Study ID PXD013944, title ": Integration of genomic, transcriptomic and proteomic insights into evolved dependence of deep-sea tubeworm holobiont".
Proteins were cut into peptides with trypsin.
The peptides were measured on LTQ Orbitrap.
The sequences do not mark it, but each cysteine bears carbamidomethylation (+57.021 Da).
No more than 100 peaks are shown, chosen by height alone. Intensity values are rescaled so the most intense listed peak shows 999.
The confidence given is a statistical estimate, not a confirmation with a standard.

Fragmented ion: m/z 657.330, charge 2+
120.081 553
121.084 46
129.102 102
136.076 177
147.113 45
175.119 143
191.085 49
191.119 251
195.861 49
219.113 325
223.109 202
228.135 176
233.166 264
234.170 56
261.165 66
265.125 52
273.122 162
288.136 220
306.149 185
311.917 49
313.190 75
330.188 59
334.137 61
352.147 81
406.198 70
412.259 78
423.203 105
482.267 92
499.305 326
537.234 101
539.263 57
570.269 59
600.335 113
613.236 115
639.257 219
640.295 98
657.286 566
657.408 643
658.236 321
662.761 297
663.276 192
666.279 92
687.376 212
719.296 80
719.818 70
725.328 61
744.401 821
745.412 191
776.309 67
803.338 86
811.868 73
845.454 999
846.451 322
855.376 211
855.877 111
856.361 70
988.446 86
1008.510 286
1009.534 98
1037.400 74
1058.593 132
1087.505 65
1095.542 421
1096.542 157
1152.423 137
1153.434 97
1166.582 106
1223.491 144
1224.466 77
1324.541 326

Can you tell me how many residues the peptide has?
Residue count: 13.

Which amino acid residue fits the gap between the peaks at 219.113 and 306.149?
The spacing comes out at 87.036. That corresponds to serine (S), residue mass 87.032.

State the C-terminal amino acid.
The residue is arginine (R).

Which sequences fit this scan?
FASYTGSTPVAGR (near certain, 99%)

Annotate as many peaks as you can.
| m/z | ion |
|---|---|
| 175.119 | y1 |
| 499.305 | y5 |
| 687.376 | y7 |
| 744.401 | y8 |
| 845.454 | y9 |
| 1008.510 | y10 |
| 1095.542 | y11 |
| 1166.582 | y12 |
| 219.113 | b2 |
| 306.149 | b3 |
| 482.267 | y5-17 |
| 288.136 | b3-18 |
| 191.119 | a2 |
| 228.135 | int(VAG) |
| 120.081 | imm. F |
| 136.076 | imm. Y |
| 121.084 | imm. F 13C |
| 846.451 | y9 13C |
| 1096.542 | y11 13C |

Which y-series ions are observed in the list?
y1, y5, y7, y8, y9, y10, y11 and y12.

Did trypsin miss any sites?
No.

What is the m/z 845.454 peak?
That's y9 at m/z 845.454, in other words the last 9 residues (TGSTPVAGR), charge 1+.